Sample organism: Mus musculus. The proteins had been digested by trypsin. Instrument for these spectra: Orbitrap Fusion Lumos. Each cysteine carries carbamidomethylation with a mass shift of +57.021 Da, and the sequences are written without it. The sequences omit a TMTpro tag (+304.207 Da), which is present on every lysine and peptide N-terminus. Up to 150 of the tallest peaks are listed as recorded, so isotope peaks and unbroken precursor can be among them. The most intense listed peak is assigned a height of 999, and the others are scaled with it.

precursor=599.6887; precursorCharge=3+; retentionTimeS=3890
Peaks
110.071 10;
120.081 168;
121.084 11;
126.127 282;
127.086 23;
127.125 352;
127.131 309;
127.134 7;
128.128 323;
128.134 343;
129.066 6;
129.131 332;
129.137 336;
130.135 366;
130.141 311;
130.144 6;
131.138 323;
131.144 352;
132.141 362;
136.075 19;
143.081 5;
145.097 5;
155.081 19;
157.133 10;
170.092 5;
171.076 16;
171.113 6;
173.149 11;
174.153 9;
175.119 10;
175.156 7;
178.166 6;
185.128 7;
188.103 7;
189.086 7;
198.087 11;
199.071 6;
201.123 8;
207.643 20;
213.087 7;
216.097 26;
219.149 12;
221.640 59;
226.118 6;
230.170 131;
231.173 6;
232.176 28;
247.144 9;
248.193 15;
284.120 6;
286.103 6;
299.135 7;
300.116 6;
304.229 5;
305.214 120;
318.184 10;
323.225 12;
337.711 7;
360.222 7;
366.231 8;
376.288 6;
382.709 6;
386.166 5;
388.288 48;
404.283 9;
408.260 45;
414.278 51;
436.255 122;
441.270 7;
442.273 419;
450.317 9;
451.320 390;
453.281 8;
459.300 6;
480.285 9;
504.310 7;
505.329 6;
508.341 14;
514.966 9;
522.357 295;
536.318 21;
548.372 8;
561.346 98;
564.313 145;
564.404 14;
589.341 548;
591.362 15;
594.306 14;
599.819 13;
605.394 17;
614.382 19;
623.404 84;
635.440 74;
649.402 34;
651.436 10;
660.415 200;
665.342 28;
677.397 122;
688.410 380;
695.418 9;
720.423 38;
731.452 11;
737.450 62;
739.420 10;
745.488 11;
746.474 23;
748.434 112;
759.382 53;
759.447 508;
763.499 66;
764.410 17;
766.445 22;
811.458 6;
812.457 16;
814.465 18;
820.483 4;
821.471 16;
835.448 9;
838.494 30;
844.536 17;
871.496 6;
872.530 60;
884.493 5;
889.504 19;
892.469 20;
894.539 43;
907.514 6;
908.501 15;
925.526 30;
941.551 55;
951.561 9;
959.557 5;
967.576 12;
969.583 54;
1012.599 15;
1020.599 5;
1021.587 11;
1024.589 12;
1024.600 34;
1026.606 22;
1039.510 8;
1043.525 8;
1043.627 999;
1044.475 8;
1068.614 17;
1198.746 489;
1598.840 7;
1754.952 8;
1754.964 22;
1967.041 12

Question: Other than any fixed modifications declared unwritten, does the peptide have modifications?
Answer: No, none to report.

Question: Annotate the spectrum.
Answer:
110.07: H immonium
120.08: F immonium
121.08: F immonium M+1
126.13: reporter ion
127.13: reporter ion
127.13: reporter ion
127.13: reporter ion
128.13: reporter ion
128.13: reporter ion
129.13: reporter ion
129.14: reporter ion
130.14: reporter ion
130.14: reporter ion
130.14: reporter ion
131.14: reporter ion
131.14: reporter ion
132.14: reporter ion
157.13: internal AL-CO
171.08: internal ST-H2O
171.11: internal VA
185.13: internal AL
188.10: internal TN-CO
189.09: internal ST
198.09: internal TN-H2O
201.12: internal LS
216.10: internal TN
219.15: internal FV-CO
221.64: b1++
247.14: internal FV
305.21: cleaved tag
360.22: y4-H2O++
414.28: a1+
442.27: b1+
451.32: y1+
480.29: b6++
505.33: y2-NH3+
522.36: y2+
561.35: a2+
589.34: b2+
605.39: y3-H2O+
623.40: y3+
660.42: a3+
688.41: b3+
720.42: y4-NH3+
731.45: a4+
737.45: y4+
759.45: b4+
820.48: y5-H2O+
821.47: y5-NH3+
838.49: y5+
844.54: a5+
872.53: b5+
907.51: y6-H2O+
908.50: y6-NH3+
925.53: y6+
941.55: b6-H2O+
959.56: b6+
1020.60: y7-H2O+
1021.59: y7-NH3+

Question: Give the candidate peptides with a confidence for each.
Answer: HFVALSTNTAK
Assignment confidence: 99%
Close rivals: none